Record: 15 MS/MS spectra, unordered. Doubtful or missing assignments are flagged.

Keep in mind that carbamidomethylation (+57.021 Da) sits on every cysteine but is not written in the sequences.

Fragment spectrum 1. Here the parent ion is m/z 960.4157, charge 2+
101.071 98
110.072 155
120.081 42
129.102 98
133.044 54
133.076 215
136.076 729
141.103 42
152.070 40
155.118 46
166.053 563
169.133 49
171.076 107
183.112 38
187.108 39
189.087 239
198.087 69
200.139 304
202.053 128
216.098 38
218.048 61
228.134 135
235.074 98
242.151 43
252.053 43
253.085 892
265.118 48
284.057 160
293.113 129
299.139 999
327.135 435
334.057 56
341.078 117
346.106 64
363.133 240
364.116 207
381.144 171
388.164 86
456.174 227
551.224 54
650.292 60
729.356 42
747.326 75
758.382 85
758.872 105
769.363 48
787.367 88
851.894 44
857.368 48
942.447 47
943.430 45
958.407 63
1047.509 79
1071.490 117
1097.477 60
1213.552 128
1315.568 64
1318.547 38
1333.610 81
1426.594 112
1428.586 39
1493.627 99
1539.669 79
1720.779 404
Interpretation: unassigned
Precursor neutral mass: 1918.817 Da

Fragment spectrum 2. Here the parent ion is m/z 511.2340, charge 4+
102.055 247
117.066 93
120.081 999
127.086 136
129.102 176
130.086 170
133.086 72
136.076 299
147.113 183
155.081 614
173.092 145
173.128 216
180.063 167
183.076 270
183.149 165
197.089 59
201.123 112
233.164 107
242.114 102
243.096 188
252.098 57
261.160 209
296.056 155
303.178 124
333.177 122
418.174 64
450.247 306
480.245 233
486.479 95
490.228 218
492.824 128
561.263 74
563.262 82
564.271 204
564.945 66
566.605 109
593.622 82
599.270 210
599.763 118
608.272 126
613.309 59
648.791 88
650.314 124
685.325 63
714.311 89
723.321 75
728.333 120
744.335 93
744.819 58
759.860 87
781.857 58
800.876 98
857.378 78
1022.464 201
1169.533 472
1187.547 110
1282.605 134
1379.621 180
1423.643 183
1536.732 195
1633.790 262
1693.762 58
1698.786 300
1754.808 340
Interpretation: no confident match
Precursor neutral mass: 2040.907 Da

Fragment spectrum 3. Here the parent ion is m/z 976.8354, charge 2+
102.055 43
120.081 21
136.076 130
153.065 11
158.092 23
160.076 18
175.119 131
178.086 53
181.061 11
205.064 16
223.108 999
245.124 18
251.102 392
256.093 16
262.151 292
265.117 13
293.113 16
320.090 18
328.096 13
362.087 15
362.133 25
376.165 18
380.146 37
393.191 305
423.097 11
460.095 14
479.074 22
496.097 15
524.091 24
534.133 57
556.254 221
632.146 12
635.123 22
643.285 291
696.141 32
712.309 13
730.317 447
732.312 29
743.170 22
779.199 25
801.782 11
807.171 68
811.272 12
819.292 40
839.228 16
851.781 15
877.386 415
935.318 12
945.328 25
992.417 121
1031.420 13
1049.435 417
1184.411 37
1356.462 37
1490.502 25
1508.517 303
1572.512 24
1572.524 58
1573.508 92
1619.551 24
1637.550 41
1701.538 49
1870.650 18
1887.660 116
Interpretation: unassigned
Precursor neutral mass: 1951.656 Da

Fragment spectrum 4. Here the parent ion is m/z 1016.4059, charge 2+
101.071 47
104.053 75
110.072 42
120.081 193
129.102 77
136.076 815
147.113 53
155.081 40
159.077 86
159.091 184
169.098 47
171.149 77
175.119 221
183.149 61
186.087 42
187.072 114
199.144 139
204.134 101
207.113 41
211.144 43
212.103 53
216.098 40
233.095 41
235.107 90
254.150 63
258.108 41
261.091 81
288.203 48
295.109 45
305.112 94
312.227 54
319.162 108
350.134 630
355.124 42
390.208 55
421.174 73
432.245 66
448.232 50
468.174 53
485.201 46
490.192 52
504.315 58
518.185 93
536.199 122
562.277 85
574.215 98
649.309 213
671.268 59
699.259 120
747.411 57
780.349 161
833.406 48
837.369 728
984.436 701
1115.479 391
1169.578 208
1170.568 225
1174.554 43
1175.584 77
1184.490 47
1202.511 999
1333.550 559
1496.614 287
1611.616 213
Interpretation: GEYADYMSMFGMSNCIR
Estimated confidence: high, 99%
Modifications: only the fixed ones
Chemical formula: C85H126N22O28S4
Precursor mass error: -1.1 ppm
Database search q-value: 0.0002
Precursor neutral mass: 2030.797 Da
Annotated peaks: 104.053 -> imm M; 120.081 -> imm F; 136.076 -> imm Y; 159.077 -> a2; 175.119 -> y1; 187.072 -> b2; 207.113 -> YA-28 internal; 235.107 -> YA internal; 288.203 -> y2; 295.109 -> YM internal; 350.134 -> b3; 421.174 -> b4; 448.232 -> y3; 518.185 -> b5-18; 536.199 -> b5; 562.277 -> y4; 649.309 -> y5; 671.268 -> a6; 699.259 -> b6; 780.349 -> y6; 837.369 -> y7; 984.436 -> y8; 1115.479 -> y9; 1184.490 -> y10-18; 1202.511 -> y10; 1333.550 -> y11; 1496.614 -> y12

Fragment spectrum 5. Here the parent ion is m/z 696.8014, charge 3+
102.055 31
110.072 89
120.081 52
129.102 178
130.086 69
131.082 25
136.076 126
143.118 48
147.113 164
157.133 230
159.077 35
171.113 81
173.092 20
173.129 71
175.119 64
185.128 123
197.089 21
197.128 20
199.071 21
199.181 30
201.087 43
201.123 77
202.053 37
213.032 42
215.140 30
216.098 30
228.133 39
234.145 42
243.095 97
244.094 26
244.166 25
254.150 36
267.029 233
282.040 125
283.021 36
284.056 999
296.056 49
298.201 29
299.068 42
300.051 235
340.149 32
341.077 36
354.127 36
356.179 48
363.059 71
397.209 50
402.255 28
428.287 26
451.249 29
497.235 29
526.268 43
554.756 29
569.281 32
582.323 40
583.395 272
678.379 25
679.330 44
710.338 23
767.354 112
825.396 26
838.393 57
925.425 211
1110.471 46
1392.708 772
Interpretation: none found
Precursor neutral mass: 2087.382 Da

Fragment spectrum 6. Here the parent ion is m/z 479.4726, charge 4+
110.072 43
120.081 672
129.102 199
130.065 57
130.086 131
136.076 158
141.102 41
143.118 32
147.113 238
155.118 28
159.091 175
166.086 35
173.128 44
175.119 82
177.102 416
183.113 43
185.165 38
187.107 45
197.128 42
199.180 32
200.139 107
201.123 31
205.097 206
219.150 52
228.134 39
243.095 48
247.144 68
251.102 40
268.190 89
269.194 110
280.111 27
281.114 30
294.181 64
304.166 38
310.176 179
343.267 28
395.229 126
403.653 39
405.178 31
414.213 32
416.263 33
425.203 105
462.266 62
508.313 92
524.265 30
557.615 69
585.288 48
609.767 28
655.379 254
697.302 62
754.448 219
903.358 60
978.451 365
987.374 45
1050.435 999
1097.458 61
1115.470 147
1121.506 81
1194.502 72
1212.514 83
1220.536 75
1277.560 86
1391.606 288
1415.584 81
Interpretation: unknown
Precursor neutral mass: 1913.861 Da

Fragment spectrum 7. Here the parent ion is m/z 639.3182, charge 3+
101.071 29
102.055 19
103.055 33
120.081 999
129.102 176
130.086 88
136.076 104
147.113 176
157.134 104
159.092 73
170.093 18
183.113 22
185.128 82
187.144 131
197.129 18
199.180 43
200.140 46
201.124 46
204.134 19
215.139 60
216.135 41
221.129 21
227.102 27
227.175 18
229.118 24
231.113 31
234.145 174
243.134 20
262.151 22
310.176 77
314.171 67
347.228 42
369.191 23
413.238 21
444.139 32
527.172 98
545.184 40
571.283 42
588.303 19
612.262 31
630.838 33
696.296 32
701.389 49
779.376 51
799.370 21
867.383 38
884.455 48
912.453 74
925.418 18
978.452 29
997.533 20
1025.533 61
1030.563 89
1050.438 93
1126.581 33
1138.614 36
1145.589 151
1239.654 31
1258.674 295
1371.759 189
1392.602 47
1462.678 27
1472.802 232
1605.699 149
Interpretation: LVQYFSFM(+15.99)TYCLISK
Estimated confidence: medium, 70%
Precursor neutral mass: 1914.933 Da
Annotated peaks: 101.071 -> imm Q; 120.081 -> imm F; 129.102 -> y1-18; 130.086 -> y1-17; 136.076 -> imm Y; 147.113 -> y1; 216.135 -> y2-18; 234.145 -> y2; 347.228 -> y3; 884.455 -> y7

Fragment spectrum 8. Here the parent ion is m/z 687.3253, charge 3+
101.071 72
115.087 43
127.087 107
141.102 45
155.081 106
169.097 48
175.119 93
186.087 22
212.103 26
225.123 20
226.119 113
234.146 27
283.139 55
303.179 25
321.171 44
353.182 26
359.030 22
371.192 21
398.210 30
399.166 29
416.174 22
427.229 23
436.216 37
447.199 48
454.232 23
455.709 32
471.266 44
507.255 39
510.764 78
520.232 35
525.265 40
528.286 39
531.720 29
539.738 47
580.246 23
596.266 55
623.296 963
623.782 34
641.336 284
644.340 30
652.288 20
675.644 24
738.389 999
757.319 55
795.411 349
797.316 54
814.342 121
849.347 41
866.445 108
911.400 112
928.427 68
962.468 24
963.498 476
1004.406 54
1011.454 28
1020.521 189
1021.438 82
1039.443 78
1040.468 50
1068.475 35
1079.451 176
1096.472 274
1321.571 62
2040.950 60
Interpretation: unidentified
Precursor neutral mass: 2058.954 Da

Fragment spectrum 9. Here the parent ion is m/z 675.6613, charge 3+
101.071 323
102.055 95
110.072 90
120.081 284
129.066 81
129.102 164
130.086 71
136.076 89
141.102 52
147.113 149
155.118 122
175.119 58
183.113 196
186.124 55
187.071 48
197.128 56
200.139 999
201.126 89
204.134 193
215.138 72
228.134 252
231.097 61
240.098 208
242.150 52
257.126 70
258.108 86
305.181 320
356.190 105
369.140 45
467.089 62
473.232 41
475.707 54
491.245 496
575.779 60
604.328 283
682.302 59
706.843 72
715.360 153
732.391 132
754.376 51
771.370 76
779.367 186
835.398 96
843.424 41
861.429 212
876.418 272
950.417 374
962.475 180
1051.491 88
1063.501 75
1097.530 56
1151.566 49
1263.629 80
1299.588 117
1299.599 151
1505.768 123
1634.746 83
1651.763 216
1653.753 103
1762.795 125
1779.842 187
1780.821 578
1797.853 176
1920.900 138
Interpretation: no reliable match
Precursor neutral mass: 2023.962 Da

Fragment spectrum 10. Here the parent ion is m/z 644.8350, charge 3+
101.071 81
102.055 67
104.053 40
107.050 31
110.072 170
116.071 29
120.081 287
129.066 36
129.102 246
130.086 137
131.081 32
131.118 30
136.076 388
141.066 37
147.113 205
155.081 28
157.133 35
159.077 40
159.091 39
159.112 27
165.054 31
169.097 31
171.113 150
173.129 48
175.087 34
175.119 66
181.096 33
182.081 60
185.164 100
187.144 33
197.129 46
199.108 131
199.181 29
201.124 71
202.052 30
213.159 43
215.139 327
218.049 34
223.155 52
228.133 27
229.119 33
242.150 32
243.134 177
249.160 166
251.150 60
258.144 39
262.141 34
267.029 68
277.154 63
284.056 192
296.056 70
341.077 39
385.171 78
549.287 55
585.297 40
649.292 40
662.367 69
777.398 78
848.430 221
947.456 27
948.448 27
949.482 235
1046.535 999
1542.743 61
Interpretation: none found
Precursor neutral mass: 1931.483 Da

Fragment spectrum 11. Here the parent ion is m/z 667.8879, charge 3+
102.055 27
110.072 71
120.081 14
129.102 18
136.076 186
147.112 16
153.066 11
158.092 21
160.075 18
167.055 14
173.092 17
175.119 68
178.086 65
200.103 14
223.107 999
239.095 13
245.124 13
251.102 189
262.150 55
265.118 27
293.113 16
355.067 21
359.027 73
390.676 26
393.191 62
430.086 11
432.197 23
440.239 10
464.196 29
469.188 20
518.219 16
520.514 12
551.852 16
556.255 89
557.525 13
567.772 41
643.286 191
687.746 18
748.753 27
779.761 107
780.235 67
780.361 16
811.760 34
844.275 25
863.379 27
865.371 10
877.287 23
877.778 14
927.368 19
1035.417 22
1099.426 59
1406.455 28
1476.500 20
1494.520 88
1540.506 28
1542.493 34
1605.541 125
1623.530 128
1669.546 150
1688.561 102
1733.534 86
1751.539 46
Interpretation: not identified
Precursor neutral mass: 2000.642 Da

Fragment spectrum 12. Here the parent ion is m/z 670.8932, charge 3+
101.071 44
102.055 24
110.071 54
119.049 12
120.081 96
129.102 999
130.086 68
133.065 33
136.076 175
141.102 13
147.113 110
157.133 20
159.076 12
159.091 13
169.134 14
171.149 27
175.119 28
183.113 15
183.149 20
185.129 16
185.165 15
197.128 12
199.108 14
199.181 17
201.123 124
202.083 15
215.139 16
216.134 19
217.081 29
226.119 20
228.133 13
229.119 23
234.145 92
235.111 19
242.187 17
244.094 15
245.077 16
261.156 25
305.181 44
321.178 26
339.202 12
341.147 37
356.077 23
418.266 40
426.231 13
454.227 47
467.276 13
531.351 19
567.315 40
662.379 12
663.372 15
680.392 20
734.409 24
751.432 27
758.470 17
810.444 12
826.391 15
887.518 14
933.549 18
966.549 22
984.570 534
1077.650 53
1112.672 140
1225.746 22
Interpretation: unknown
Precursor neutral mass: 2009.658 Da

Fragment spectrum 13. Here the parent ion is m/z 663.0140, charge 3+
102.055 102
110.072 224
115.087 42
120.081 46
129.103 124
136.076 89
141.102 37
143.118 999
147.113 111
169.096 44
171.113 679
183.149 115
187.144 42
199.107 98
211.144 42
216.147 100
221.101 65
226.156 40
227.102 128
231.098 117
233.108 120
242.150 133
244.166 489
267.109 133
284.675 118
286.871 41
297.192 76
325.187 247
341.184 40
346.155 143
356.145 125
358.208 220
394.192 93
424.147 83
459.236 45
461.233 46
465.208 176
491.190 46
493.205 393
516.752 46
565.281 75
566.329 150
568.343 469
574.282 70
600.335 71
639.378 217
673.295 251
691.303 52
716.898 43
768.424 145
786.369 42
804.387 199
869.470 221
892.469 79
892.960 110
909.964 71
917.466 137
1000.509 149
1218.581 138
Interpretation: unknown
Precursor neutral mass: 1986.020 Da

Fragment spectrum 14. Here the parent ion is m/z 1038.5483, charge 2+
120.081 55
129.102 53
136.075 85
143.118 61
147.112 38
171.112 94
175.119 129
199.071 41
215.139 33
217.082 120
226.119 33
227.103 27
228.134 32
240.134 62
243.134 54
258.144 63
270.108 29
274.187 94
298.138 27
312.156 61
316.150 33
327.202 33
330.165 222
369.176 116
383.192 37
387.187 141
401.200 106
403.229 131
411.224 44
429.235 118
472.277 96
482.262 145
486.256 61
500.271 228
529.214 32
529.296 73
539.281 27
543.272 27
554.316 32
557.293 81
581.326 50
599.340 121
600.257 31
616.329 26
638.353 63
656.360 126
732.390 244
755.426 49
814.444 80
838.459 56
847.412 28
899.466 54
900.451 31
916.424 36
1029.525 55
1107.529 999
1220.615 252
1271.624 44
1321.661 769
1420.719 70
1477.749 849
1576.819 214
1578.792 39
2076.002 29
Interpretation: none found
Precursor neutral mass: 2075.082 Da

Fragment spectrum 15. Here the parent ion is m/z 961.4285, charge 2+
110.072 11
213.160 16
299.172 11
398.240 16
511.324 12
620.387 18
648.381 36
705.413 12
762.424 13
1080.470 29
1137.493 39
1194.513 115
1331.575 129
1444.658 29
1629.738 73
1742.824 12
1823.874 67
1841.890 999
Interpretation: none found
Precursor neutral mass: 1920.842 Da

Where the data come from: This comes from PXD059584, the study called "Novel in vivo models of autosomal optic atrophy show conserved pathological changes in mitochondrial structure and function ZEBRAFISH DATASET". Sampled organism(s): Danio rerio. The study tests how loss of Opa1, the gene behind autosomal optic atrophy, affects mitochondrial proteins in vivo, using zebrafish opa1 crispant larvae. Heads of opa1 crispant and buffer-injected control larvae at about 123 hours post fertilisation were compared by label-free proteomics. 25 larval heads lysed in LYSE buffer with beads and sonication; iST kit (PreOmics) digestion; C18 nano-LC (Ultimate 3000 RSLCnano) on Q Exactive, HCD; MaxQuant label-free quantification. Sample conditions: material: larval heads. The proteins underwent trypsin digestion. The peptides were measured on Q Exactive. Fragment peaks have been charge-reduced to 1+ wherever their charge could be determined.